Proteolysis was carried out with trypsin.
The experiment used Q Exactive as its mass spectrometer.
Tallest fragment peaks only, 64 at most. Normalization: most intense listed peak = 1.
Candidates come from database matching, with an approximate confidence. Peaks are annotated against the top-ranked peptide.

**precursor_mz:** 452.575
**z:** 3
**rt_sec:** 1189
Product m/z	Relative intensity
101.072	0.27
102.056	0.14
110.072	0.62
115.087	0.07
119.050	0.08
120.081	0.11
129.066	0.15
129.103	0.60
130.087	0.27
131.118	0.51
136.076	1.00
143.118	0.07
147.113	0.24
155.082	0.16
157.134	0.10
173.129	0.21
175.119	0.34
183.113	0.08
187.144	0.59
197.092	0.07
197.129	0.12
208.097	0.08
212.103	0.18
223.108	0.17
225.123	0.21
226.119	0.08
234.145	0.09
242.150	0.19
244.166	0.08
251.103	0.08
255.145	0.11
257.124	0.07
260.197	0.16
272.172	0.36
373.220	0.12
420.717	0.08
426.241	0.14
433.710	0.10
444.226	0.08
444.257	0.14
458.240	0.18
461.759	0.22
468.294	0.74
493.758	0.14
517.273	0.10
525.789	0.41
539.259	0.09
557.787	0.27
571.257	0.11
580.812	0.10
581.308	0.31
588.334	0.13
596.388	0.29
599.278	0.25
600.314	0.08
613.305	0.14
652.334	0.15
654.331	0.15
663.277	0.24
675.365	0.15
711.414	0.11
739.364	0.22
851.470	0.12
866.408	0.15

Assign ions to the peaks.
- y1, 175.119
- y2, 272.172
- y4, 468.294
- y5, 596.388
- y6, 711.414
- y8++, 458.240
- y9++, 493.758
- y11++, 557.787
- b2, 242.150
- y2-NH3, 255.145
- y8-CH4SO, 851.470
- y8-CH4SO++, 426.241
- y9-CH4SO++, 461.759
- y11-CH4SO++, 525.789
- y12-NH3++, 613.305
- b2-NH3, 225.123
- b7-CH4SO, 581.308
- int QGA, 257.124
- immonium Q, 101.072

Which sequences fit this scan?
IQGAAGM[+15.9949]DKPVPR
Assignment confidence: confident

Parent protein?
Si:dkey-283j8.1 (A0A671X802), residues 5 to 17.

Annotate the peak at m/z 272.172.
m/z 272.172 is due to y2, that is, the last 2 residues (PR), charge 1+.